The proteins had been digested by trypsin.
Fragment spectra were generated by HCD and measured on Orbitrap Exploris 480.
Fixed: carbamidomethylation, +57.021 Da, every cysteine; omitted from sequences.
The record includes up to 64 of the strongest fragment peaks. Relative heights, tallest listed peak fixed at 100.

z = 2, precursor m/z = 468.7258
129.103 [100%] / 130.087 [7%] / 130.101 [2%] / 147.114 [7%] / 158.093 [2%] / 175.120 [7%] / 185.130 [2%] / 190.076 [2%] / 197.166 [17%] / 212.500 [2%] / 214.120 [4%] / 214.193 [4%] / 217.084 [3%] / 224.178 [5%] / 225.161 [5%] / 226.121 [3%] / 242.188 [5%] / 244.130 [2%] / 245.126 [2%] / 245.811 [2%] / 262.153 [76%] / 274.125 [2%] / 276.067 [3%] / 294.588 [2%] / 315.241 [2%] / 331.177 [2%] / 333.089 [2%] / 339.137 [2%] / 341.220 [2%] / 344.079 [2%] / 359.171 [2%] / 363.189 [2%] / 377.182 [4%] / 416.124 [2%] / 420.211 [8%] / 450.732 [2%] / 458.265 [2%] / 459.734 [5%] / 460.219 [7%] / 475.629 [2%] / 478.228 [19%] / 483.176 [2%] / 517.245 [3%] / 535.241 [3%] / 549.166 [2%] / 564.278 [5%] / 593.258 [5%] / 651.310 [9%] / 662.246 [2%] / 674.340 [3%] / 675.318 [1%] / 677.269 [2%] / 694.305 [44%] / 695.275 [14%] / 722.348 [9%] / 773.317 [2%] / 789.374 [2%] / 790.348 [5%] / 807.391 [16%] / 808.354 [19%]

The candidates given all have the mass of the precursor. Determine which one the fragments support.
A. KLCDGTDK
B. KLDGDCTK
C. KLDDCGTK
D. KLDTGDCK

Option A: KLCDGTDK. The counts of b and y ions that match are 10 for A, 5 for B, 5 for C and 6 for D.

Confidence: 99%
Marked peaks: 147.114 -> y1 | 363.189 -> y3 | 420.211 -> y4 | 535.241 -> y5 | 695.275 -> y6 | 808.354 -> y7 | 242.188 -> b2 | 517.245 -> b4 | 675.318 -> b6 | 790.348 -> b7 | 129.103 -> y1-H2O | 130.087 -> y1-NH3 | 244.130 -> y2-H2O | 677.269 -> y6-H2O | 339.137 -> y6-H2O(2+) | 224.178 -> b2-H2O | 225.161 -> b2-NH3 | 773.317 -> b7-NH3 | 214.193 -> a2 | 460.219 -> precursor-NH3(2+) | 333.089 -> internal CDG